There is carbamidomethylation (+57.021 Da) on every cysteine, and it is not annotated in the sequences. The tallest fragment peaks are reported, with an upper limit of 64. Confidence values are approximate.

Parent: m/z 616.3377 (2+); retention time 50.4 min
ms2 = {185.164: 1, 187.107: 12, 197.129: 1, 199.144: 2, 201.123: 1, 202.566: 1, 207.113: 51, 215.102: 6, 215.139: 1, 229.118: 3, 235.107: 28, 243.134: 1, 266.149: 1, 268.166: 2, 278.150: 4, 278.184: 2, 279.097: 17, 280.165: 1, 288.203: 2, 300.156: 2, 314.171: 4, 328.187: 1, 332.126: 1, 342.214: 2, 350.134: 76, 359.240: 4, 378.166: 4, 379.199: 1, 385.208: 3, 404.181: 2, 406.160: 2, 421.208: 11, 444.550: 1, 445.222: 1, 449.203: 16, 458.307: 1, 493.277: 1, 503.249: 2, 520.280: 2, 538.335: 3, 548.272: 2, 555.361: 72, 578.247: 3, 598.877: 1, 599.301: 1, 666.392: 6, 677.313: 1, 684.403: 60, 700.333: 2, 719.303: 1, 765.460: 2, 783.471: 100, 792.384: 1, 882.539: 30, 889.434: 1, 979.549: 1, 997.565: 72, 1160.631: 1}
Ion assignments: 288.20: y2+ +LR | 359.24: y3+ +A | 458.31: y4+ +V | 555.36: y5+ +P | 278.18: y5++ | 684.40: y6+ +E | 783.47: y7+ +V | 882.54: y8+ +V | 997.57: y9+ +D | 1160.63: y10+ +Y | 235.11: b2+ +AY | 350.13: b3+ +D | 449.20: b4+ +V | 548.27: b5+ +V | 677.31: b6+ +E | 342.21: y3-NH3+ | 538.34: y5-NH3+ | 666.39: y6-H2O+ | 765.46: y7-H2O+ | 979.55: y9-H2O+ | 332.13: b3-H2O+ | 207.11: a2+ | 421.21: a4+ | 520.28: a5+ | 187.11: DV-CO internal | 197.13: PV internal | 199.14: VV internal | 201.12: VE-CO internal | 215.10: DV internal | 229.12: VE internal | 268.17: PVA internal | 279.10: YD internal | 314.17: DVV internal | 328.19: VVE internal | 378.17: YDV internal
Candidate: AYDVVEPVALR
ID confidence: near certain, 99%
PTMs: none
Theoretical neutral mass: 1230.6608 Da
Precursor error: +0.0 ppm
Backbone bonds with an ion: 9 of 10
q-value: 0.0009
Observed mass: 1230.661 Da
Cleavage: one end was not made by the enzyme
Residues the ladder does not order: L10-R11

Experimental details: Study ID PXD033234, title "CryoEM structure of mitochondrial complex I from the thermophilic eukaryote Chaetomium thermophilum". The sample material stems from Thermochaetoides thermophila. Mitochondrial complex I was purified from the thermophilic fungus Chaetomium thermophilum for a cryo-EM structure study. A single proteomic run checks the protein composition of the purified complex. Sample conditions: material: purified mitochondrial complex I. Proteins were proteolysed with trypsin. Fragment spectra were generated by HCD and measured on Orbitrap Fusion Lumos.